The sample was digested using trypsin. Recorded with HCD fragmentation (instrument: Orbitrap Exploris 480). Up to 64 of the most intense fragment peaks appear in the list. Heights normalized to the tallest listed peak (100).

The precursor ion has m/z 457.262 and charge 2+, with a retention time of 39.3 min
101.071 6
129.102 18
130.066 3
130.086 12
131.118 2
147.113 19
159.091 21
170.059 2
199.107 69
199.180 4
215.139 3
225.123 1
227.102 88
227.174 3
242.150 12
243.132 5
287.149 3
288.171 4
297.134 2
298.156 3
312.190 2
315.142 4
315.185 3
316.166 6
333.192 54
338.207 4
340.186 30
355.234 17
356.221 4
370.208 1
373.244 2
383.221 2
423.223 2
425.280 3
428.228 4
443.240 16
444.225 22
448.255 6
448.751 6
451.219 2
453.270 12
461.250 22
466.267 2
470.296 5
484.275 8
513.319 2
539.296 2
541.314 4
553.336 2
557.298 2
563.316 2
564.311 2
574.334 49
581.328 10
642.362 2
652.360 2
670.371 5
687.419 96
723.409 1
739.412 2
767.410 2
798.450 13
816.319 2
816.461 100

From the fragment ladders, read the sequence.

Precursor m/z 457.262 at 2+ works out to 912.509 Da neutral mass.

b ions, from the N-terminus, starting at a proton (1.007):
b2 243.132: +242.125 = a gap that could be E + L/I, or K + N
b3 356.221: +113.089 = L/I
b4 453.270: +97.049 = P
b5 581.328: +128.058 = Q
b6 652.360: +71.032 = A
b7 739.412: +87.052 = S
Delta (MH+ - H2O - last b): 156.09 = R

These steps get as far as (242.125 Da)LPQASR, leaving the gaps open. Each L may be isoleucine.

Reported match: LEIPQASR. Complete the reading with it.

242.125: LE, 242.127 by calculation
Its calculated mass is 912.503 Da, and the precursor gives 912.509.

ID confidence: 0.90
Fragment annotation:
m/z 101.071: immonium Q
m/z 215.139: a2
m/z 225.123: b2-H2O
m/z 243.132: b2
m/z 316.166: y3-NH3
m/z 333.192: y3
m/z 338.207: b3-H2O
m/z 340.186: int. EIP
m/z 356.221: b3
m/z 425.280: a4
m/z 443.240: y4-H2O
m/z 444.225: y4-NH3
m/z 448.255: prec-H2O 2+
m/z 448.751: prec-NH3 2+
m/z 453.270: b4
m/z 461.250: y4
m/z 553.336: a5
m/z 563.316: b5-H2O
m/z 564.311: b5-NH3
m/z 581.328: b5
m/z 652.360: b6
m/z 739.412: b7